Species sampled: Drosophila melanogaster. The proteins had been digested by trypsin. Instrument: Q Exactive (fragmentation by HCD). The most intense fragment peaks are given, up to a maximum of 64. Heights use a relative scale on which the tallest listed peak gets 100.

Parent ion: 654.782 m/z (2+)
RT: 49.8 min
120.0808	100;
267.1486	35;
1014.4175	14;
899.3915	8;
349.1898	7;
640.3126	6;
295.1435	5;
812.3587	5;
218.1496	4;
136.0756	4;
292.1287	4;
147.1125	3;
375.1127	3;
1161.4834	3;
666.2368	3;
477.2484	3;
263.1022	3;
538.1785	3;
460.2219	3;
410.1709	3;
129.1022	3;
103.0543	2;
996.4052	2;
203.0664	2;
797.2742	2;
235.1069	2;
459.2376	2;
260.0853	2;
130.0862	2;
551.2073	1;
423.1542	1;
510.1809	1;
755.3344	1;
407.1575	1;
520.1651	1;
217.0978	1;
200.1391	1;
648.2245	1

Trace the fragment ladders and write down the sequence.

For precursor m/z 654.782 and charge 2+: neutral mass 1307.549 Da.

y series, C-terminal residue first, counted from water plus a proton (19.018):
y1 147.1125: +128.0947 = K
y2 218.1496: +71.0371 = A
y3 349.1898: +131.0402 = M
y4 477.2484: +128.0586 = Q
y5 640.3126: +163.0642 = Y
y6 755.3344: +115.0218 = D
y7 812.3587: +57.0243 = G
y8 899.3915: +87.0328 = S
y9 1014.4175: +115.0260 = D
y10 1161.4834: +147.0659 = F
MH+ - last y ion: 147.07 = F

For the b series, read from the N-terminus and start from a proton (1.007):
b2 295.1435: +294.1362 = tentatively F + F
b3 410.1709: +115.0274 = D

Answer: the peptide is FFDSGDYQMAK, with calculated mass 1307.549 Da.

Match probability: 99%
Peak labels:
- 120.08: immonium F
- 267.15: a2
- 1014.42: y9
- 899.39: y8
- 349.19: y3
- 640.31: y5
- 295.14: b2
- 812.36: y7
- 218.15: y2
- 136.08: immonium Y
- 292.13: internal YQ
- 147.11: y1
- 375.11: internal DSGD
- 1161.48: y10
- 477.25: y4
- 263.10: internal FD
- 460.22: y4-NH3
- 410.17: b3
- 129.10: y1-H2O
- 996.41: y9-H2O
- 203.07: internal DS
- 235.11: internal FD-CO
- 459.24: y4-H2O
- 260.09: internal DSG
- 130.09: y1-NH3
- 755.33: y6
- 407.16: internal DYQ
- 200.14: y2-H2O